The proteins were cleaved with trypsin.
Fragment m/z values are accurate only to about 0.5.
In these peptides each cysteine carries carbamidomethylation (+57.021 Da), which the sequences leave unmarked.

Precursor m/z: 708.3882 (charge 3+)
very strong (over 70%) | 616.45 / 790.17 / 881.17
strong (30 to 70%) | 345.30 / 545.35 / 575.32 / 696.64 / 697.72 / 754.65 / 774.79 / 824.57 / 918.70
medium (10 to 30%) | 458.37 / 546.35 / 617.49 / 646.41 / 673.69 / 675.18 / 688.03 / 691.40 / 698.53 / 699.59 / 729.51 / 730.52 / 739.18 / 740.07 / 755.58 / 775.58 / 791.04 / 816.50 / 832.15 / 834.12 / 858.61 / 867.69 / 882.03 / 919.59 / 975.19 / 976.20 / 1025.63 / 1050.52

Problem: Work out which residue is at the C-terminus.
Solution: Arginine (R)

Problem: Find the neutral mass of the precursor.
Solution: 2122.143 Da, obtained as 3 × (m/z − 1.00728).

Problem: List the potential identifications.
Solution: ATAFALAQYLSQELASLGIR
ID confidence: 99%

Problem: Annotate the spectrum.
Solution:
mz,ion
345.30,y3
458.37,y4
545.35,y5
546.35,y5+i
575.32,b6
616.45,y6
617.49,y6+i
646.41,b7
697.72,b13^2
729.51,y7
730.52,y7+i
754.65,b14^2
774.79,y14^2
790.17,b15^2
824.57,b16-H2O^2
858.61,y8
881.17,b17-H2O^2
918.70,b18^2
975.19,b19^2
1050.52,b10